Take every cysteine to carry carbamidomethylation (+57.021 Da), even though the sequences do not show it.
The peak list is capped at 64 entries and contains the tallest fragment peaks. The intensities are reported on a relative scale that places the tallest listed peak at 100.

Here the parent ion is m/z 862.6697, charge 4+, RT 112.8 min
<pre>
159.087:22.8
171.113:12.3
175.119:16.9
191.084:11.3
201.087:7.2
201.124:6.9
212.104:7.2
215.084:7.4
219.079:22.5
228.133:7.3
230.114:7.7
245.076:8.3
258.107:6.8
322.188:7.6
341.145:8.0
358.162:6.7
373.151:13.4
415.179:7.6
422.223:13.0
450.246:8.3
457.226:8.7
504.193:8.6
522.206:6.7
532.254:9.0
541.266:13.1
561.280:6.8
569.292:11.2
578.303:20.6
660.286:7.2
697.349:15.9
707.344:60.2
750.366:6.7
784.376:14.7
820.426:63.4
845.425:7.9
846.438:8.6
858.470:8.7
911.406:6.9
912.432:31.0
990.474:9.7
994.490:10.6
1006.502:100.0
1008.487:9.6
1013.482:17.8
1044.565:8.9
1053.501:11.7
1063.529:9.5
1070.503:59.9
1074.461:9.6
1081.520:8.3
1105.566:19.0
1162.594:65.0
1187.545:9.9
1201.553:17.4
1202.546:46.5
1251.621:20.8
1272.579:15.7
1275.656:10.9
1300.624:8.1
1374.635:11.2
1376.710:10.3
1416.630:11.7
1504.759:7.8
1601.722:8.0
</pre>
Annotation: 175.119 is y1 +R, 322.188 is y2 +F, 450.246 is y3 +Q, 578.303 is y4 +Q, 707.344 is y5 +E, 820.426 is y6 +I, 1006.502 is y7 +W, 1105.566 is y8 +V, 1162.594 is y9 +G, 1376.710 is y11 +TL, 171.113 is b2 +GI, 415.179 is b4 +DE, 1187.545 is b10, 1300.624 is b11 +L, 1601.722 is b14 +DGE, 561.280 is y4-NH3, 1008.487 is y19-NH3^2, 201.087 is internal EA, 212.104 is internal GAT-H2O, 230.114 is internal GAT, 245.076 is internal DE, 258.107 is internal EQ, 358.162 is internal IDE
Best candidate: GIDEIYVEHMLDGEAAAEGATLGVWIEQQFR
Confidence: confident, 99%
Mods: none | Elemental formula: C153H231N39O50S | Precursor error: +1.3 ppm | Explained intensity: 46% | Residues whose order the peaks leave open: G1-I2, D3-E4, I5-M10, D12-E14, A15-A20, T21-L22

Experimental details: Recorded for this sample: organism: Cuerna striata; material: spermatostyles (pooled from several males); extract: SDS-PAGE gel slice, in-gel tryptic digest; fraction: gel slice 3. Cleavage enzyme: trypsin. MS/MS acquired on Orbitrap Fusion Lumos.